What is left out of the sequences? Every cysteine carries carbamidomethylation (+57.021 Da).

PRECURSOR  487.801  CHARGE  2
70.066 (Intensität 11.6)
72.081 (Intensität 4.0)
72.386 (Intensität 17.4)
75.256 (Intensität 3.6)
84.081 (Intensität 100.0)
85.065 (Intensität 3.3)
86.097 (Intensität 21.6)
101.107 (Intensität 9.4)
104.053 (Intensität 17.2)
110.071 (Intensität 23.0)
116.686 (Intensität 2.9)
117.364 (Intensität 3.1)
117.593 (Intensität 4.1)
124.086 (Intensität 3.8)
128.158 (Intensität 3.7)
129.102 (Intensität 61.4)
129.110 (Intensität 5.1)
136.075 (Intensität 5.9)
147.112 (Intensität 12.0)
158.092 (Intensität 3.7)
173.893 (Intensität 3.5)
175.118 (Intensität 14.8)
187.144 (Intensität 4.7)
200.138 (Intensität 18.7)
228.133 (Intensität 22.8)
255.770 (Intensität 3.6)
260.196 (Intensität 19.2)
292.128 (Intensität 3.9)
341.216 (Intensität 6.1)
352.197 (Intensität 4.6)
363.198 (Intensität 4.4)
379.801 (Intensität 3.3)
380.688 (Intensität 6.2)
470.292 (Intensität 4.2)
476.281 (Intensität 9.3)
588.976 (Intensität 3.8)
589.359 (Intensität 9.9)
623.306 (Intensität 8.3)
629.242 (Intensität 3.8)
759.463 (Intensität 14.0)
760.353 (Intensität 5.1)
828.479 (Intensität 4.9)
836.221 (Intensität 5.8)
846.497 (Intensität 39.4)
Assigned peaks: {"y1 +R": 175.118, "y3 +TS": 363.198, "y4 +L": 476.281, "y5 +L": 589.359, "y7 +GL": 759.463, "y8 +S": 846.497, "y1-NH3": 158.092, "y8-H2O": 828.479, "a1": 101.107, "imm. K-NH3": 84.081, "imm. L/I": 86.097}
What it could be:
* KSGLLLTSR | very high, 99%
Mods: none
Elemental formula: C42H79N13O13
Theoretical neutral mass: 973.5920 Da
Share of listed intensity explained: 43%
Bonds covered: 6 of 8
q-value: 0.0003
Protein's organism: Nitrospira moscoviensis
Observed mass: 973.587 Da

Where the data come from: Biological source: Nitrospira moscoviensis. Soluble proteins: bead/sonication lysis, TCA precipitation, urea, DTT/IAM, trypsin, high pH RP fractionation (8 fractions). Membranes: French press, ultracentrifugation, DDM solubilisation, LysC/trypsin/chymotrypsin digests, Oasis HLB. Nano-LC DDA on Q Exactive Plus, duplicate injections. Conditions of this sample: run type: fraction series; strain: M-1; genome: NZ_CP011801.1; material: cells; medium: NOB mineral salts medium with nitrite; setting: membrane bioreactor, steady state; extract: soluble protein fraction, high pH reversed-phase fractionated; fraction: high pH fraction 4. Peptides were generated by digestion with trypsin.